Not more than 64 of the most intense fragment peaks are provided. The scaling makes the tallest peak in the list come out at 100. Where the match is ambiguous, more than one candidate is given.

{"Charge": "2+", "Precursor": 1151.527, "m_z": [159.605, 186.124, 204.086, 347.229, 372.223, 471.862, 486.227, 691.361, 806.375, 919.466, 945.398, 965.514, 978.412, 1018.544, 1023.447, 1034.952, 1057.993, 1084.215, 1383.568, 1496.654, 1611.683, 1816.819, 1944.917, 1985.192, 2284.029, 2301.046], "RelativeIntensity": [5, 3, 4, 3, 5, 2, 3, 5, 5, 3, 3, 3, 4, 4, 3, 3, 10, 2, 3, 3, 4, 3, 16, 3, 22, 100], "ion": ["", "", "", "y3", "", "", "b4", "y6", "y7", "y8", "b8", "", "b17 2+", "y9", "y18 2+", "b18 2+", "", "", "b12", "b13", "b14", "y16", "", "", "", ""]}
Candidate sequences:
1. K[+57.0215]ANDESNEHSDVIDSQELSK (confidence 0.55)
2. [+57.0215]-KANDESNEHSDVIDSQELSK (confidence 0.35)
The fragments leave the site open.
Protein: Osteopontin (SPP1, P10451)

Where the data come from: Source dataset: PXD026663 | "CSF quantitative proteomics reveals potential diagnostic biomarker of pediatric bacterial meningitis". The sample analysed here came from Homo sapiens. Sample details: material: cerebrospinal fluid. Enzyme used for proteolysis: trypsin. The data come from Q Exactive. Processing: isotope clusters collapsed and converted to charge 1; other peaks left as measured.